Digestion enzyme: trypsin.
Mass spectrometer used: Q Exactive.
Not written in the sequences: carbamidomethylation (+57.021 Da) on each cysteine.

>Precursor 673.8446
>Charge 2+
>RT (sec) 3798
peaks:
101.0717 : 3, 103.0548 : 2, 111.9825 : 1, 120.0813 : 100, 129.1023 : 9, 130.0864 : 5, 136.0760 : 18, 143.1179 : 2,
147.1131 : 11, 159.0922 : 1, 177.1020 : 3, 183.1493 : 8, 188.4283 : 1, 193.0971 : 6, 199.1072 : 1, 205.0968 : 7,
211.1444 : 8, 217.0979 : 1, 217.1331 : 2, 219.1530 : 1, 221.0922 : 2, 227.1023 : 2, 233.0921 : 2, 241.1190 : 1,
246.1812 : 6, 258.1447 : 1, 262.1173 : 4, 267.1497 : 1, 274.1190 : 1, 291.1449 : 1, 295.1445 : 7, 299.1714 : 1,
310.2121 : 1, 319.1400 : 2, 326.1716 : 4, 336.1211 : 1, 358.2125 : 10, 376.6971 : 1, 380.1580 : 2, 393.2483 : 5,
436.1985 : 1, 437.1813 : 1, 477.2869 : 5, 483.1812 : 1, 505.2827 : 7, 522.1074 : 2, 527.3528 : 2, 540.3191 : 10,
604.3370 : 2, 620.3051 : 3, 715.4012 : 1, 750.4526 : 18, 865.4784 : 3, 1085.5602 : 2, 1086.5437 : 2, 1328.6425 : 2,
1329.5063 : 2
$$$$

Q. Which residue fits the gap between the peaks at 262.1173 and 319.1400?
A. The interval measures 57.0227 and matches glycine (G), residue mass 57.0215.

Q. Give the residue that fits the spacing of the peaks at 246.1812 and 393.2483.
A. Difference 147.0671, in line with phenylalanine (F) (residue mass 147.0684).

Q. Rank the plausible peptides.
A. GGFGYDPIFFVK
Posterior probability: 0.99

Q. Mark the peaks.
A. 147.1131 y1 | 246.1812 y2 | 393.2483 y3 | 540.3191 y4 | 750.4526 y6 | 865.4784 y7 | 1085.5602 y9 | 262.1173 b3 | 319.1400 b4 | 129.1023 y1-H2O | 130.0864 y1-NH3 | 291.1449 a4 | 177.1020 internal GF-CO | 183.1493 internal PI-CO | 193.0971 internal GY-CO | 205.0968 internal GF | 211.1444 internal PI | 221.0922 internal GY | 267.1497 internal FF-CO | 295.1445 internal FF | 326.1716 internal DPI | 358.2125 internal PIF | 505.2827 internal PIFF | 120.0813 Imm-F | 136.0760 Imm-Y